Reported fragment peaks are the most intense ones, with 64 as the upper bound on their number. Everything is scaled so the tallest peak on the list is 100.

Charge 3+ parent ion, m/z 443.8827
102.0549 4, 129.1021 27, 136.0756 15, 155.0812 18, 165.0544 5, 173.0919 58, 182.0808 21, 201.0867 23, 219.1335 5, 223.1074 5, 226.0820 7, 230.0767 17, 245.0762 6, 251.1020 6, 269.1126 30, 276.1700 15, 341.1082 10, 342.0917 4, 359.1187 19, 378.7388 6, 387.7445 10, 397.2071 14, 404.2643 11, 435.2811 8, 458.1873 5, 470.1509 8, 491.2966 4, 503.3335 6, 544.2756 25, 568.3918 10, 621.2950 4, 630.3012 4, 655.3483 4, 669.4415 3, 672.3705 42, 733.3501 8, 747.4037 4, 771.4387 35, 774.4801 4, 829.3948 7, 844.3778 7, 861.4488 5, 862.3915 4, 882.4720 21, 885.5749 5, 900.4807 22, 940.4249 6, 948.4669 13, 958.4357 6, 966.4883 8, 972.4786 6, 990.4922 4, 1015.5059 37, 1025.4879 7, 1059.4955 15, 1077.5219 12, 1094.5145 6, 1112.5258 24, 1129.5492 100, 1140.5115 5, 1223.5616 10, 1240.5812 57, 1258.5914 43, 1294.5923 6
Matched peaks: y(1) = 182.0808, y(2) = 269.1126, y(3) = 397.2071, y(4) = 544.2756, y(5) = 672.3705, y(6) = 771.4387, y(7) = 900.4807, y(8) = 1015.5059, y(9) = 1129.5492, y(10) = 1258.5914, b(2) = 201.0867, y(2)-H2O = 251.1020, y(5)-NH3 = 655.3483, y(7)-H2O = 882.4720, y(9)-NH3 = 1112.5258, y(10)-H2O = 1240.5812, a(2) = 173.0919, internal ND = 230.0767, internal DE = 245.0762, internal KF = 276.1700, internal END-H2O = 341.1082, internal END = 359.1187, internal KFK = 404.2643, internal NDEV = 458.1873, internal KFKS = 491.2966, internal VKFK = 503.3335, imm(E) = 102.0549, imm(Y) = 136.0756
Peptide: AENDEVKFKSY
Assignment confidence: firm, 99%
Theoretical neutral mass: 1328.6248 Da
Error: +1.1 ppm
Explained intensity: 71%
Organism: Homo sapiens
Measured neutral mass: 1328.626 Da

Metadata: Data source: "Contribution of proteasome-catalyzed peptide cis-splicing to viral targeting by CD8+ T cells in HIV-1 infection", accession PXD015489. The origin of the sample is Homo sapiens. The sample: strain: C8166; material: T cell line cells; treatment: HIV-1 IIIB infection; extract: HLA class I-bound peptides (W6/32 immunoprecipitation). Peptides analyzed as is, no protease digest. The instrument was Orbitrap Fusion Lumos.